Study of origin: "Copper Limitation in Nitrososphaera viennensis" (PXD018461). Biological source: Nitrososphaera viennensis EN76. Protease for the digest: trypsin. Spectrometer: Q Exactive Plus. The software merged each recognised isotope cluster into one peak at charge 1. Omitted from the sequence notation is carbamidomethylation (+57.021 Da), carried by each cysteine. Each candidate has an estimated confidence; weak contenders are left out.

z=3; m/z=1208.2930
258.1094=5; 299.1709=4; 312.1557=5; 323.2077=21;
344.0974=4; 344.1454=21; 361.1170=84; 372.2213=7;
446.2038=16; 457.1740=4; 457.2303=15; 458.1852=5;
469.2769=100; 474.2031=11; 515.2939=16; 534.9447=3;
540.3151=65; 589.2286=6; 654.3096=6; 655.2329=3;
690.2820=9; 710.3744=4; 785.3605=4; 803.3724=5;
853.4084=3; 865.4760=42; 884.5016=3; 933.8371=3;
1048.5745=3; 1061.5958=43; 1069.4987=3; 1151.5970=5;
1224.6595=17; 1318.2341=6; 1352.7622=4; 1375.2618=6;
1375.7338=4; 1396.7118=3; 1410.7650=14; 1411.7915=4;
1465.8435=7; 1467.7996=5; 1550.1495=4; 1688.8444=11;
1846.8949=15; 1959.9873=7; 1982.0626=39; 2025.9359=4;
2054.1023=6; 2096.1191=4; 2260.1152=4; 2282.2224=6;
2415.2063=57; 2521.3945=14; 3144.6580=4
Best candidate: MNDIDTLADLGQLQIGSTGDVIKYPVPLDAPPKQ
Confidence: 90%
Other possibilities: none
Modified residues: none | Elemental formula: C160H260N40O53S | Monoisotopic mass: 3621.8600 Da | Error: -0.8 ppm | Matched intensity: 69% | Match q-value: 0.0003 | Protein match: Beta propeller domain containing protein (NVIE_002220, A0A060HML7) | Residues: 733-766 | Taxon: Nitrososphaera viennensis | Order not fixed by the main ion series: M1-D3, D9-L10, G11-I15, G16-V21, P25-V26, P27-D29, P32-Q34
Peak labels: 299.17 int. LGQ; 323.21 int. PPK; 344.10 b3-17; 344.15 int. DID; 361.12 b3; 372.22 y3; 457.17 b4-17; 458.19 int. NDID; 469.28 y4; 474.20 b4; 540.32 y5; 589.23 b5; 690.28 b6; 785.36 b7-18; 803.37 b7; 865.48 y8; 1061.60 y10; 1224.66 y11; 1352.76 y12; 1375.26 y26^2; 1410.77 y27^2; 1465.84 y13; 1982.06 y19; 2521.39 y24